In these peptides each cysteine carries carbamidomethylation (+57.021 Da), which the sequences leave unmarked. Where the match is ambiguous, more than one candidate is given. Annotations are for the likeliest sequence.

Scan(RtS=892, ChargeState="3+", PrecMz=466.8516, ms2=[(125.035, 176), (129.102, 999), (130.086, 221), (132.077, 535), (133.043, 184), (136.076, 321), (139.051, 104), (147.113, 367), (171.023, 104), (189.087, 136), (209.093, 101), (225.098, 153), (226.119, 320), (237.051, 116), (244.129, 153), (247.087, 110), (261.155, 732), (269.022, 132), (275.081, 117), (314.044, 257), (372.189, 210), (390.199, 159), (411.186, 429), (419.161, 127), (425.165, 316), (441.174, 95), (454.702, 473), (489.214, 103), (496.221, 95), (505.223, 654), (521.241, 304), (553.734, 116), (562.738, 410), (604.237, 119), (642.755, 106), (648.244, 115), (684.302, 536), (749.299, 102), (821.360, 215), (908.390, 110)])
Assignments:
147.113 → y1
261.155 → y2
390.199 → y3
521.241 → y4
684.302 → y5
821.360 → y6
411.186 → y6++
908.390 → y7
454.702 → y7++
505.223 → y8++
562.738 → y9++
642.755 → y10++
275.081 → b2
129.102 → y1-H2O
130.086 → y1-NH3
244.129 → y2-NH3
372.189 → y3-H2O
496.221 → y8-H2O++
553.734 → y9-H2O++
247.087 → a2
189.087 → int TS
225.098 → int SH
441.174 → int DTSH
133.043 → immonium C(cam)
136.076 → immonium Y
Shortlist: {"NCDTSHYMENK": 0.99}
Theoretical neutral mass: 1397.5340 Da; Precursor mass error: -0.7 ppm; Matched intensity: 73%; Cleavages seen: 10 of 10; Source protein: D-amino acid dehydrogenase (dadA, P0A6J7); Protein positions: 95-105; Species: Escherichia coli; Observed mass: 1397.533 Da

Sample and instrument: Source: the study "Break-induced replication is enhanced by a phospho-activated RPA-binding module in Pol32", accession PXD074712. The study covers Escherichia coli and Saccharomyces cerevisiae. Recorded for this sample: material: recombinant Trx-Pol32 RBM (aa 248-264) fusion protein expressed in E. coli; treatment: in vitro kinase reaction with TAP-tagged Cdc5. Cleaved with trypsin. MS2 spectra: HCD, acquired on Orbitrap Exploris 480.